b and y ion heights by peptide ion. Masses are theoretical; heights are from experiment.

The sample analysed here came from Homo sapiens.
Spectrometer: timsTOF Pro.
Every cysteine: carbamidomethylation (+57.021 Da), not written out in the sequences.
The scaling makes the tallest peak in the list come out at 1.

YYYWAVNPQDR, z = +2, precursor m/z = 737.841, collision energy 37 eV
[327.13:0.46] [b2]
[515.26:0.35] [y4]
[629.30:0.57] [y5]
[728.37:0.43] [y6]
[799.41:1.00] [y7]
[985.48:0.45] [y8]
[1148.55:0.06] [y9]

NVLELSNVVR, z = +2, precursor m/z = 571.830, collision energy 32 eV
[327.20:0.55] [b3]
[456.25:0.69] [b4]
[487.30:0.26] [y4]
[574.33:0.58] [y5]
[687.41:1.00] [y6]
[770.40:0.35] [b7]
[816.46:0.61] [y7]
[929.54:0.99] [y8]

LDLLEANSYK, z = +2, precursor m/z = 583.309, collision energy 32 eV
[229.12:0.52] [b2]
[342.20:0.30] [b3]
[511.25:0.47] [y4]
[582.29:1.00] [y5]
[584.33:0.44] [b5]
[711.33:0.51] [y6]
[824.41:0.90] [y7]
[937.50:0.32] [y8]
[1052.53:0.31] [y9]

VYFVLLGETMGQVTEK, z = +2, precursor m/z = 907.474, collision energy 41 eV
[410.21:0.73] [b3]
[509.28:0.51] [b4]
[622.36:0.65] [b5]
[661.35:0.43] [y6]
[735.44:0.09] [b6]
[792.39:1.00] [y7]
[1022.48:0.49] [y9]
[1079.50:0.80] [y10]
[1192.59:0.28] [y11]

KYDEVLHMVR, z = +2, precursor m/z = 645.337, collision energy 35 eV
[405.23:1.00] [y3]
[407.19:0.55] [b3]
[542.29:0.17] [y4]
[655.37:0.50] [y5]
[748.39:0.49] [b6]
[754.44:0.56] [y6]
[883.48:0.14] [y7]
[885.45:0.35] [b7]
[998.51:0.24] [y8]
[1016.49:0.38] [b8]
[1161.57:0.53] [y9]

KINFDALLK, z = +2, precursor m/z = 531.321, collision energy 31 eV
[260.20:0.68] [y2]
[356.23:0.98] [b3]
[373.28:0.73] [y3]
[444.32:0.53] [y4]
[559.34:0.55] [y5]
[618.32:0.99] [b5]
[689.36:0.57] [b6]
[706.41:0.57] [y6]
[802.45:0.15] [b7]
[820.46:1.00] [y7]
[915.53:0.47] [b8]
[933.54:0.81] [y8]

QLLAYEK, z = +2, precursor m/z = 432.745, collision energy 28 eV
[355.23:0.38] [b3]
[439.22:0.50] [y3]
[510.26:1.00] [y4]
[623.34:0.78] [y5]
[718.38:0.33] [b6]
[736.42:0.13] [y6]